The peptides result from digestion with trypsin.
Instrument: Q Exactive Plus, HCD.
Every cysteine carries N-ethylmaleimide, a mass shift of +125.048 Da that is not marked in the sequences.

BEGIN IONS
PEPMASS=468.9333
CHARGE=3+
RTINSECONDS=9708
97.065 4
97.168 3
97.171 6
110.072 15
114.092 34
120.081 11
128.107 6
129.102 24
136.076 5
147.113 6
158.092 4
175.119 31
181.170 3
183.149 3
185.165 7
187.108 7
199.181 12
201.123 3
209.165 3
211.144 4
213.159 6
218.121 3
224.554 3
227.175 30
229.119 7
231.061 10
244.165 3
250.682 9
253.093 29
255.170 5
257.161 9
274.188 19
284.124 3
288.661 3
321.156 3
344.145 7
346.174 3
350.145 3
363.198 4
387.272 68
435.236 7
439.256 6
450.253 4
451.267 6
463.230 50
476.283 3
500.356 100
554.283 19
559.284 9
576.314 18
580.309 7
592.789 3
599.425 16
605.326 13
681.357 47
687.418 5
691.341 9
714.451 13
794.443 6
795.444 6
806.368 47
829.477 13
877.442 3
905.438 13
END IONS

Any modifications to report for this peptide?
No modifications to list.

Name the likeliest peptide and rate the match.
HDPLLDDVIIVR (prob. 0.99)

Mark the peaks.
175.119,y(1)+
274.188,y(2)+
387.272,y(3)+
500.356,y(4)+
250.682,y(4)++
599.425,y(5)+
714.451,y(6)+
829.477,y(7)+
253.093,b(2)+
350.145,b(3)+
463.230,b(4)+
576.314,b(5)+
288.661,b(5)++
691.341,b(6)+
346.174,b(6)++
806.368,b(7)+
905.438,b(8)+
158.092,y(1)-NH3+
257.161,y(2)-NH3+
435.236,a(4)+
877.442,a(8)+
183.149,int PL-CO
185.165,int VI-CO
199.181,int LL-CO
201.123,int LD-CO
211.144,int PL
213.159,int VI
227.175,int LL
229.119,int LD
231.061,int DD
344.145,int LDD
439.256,int DPLL
554.283,int PLLDD
110.072,immonium H

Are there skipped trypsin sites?
Zero.

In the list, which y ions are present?
y1, y2, y3, y4, y5, y6 and y7.

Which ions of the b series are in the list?
b2, b3, b4, b5, b6, b7 and b8.

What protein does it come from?
Eukaryotic translation initiation factor 2-alpha kinase (PEK, Q9NIV1), residues 230 to 241.